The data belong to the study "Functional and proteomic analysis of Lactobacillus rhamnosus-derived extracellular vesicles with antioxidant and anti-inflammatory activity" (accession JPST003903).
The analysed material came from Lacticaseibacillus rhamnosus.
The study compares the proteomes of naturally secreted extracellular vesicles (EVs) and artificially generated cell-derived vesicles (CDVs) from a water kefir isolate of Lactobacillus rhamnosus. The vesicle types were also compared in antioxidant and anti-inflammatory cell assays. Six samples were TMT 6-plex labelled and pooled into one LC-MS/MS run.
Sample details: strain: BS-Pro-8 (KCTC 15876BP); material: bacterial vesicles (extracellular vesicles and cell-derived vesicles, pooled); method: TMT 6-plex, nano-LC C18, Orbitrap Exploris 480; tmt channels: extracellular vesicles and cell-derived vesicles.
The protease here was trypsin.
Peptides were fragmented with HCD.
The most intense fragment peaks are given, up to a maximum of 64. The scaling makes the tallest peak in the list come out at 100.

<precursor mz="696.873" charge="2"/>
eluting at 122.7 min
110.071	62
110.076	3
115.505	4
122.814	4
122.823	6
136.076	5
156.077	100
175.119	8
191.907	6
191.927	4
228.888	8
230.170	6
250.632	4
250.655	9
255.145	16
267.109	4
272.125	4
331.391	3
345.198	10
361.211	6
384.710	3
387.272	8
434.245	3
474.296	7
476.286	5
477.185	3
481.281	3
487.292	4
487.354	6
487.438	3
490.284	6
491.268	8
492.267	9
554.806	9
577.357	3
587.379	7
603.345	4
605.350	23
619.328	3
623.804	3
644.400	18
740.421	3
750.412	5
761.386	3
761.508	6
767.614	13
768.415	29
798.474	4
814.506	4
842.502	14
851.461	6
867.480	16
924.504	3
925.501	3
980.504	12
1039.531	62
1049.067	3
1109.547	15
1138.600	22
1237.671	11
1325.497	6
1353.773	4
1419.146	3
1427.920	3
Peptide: [TMT6plex]-DFIYVGDVVH 99%
Mods: a TMT 6/10/11-plex tag on the N-terminus; Chemical formula: C63[13C]4H98N13[15N]O18; Monoisotopic mass: 1391.7288 Da; Observed mass: 1391.731 Da
Annotation: 156.077 = y1; 110.071 = immonium H; 1039.531 = b7; 768.415 = b4; 605.350 = b3; 1138.600 = b8; 255.145 = y2; 867.480 = b5; 1237.671 = b9; 345.198 = b1; 492.267 = b2; 230.170 = intact tag; 136.076 = immonium Y; 750.412 = b4-H2O; 272.125 = internal VGD; 925.501 = b6 13C; 577.357 = a3; 924.504 = b6; 740.421 = a4